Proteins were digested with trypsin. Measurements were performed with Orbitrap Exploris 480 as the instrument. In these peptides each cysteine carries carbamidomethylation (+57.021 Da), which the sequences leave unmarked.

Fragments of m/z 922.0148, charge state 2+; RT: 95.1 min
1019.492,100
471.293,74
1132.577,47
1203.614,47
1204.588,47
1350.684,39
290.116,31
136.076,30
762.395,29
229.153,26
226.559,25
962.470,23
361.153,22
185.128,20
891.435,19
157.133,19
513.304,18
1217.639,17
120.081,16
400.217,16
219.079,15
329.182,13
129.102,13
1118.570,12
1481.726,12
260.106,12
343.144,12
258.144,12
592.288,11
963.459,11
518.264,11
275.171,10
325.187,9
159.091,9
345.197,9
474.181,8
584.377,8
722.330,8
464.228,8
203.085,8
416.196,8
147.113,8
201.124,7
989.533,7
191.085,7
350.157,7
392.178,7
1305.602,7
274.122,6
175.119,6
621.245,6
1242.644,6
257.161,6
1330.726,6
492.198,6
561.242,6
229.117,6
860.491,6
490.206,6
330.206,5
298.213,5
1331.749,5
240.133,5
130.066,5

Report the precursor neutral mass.
1842.015 Da [(m/z − 1.00728) × 2].

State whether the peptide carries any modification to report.
No, there is none to report.

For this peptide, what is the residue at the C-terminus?
K (lysine).

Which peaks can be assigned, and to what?
147.113 is y1; 275.171 is y2; 471.293 is y4; 584.377 is y5; 860.491 is y7; 989.533 is y8; 1118.570 is y9; 1217.639 is y10; 1330.726 is y11; 185.128 is b2; 298.213 is b3; 513.304 is b6; 129.102 is y1-H2O; 257.161 is y2-H2O; 258.144 is y2-NH3; 157.133 is a2; 325.187 is int PVQ; 329.182 is int ISGA; 120.081 is Imm-F

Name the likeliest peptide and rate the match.
AIISGAIVEEFEIPVQK (99%)

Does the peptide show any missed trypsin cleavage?
There are none.

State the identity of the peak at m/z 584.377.
The ion observed at m/z 584.377 is y5. It represents the last 5 residues (IPVQK), charge 1+.

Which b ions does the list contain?
b2, b3 and b6.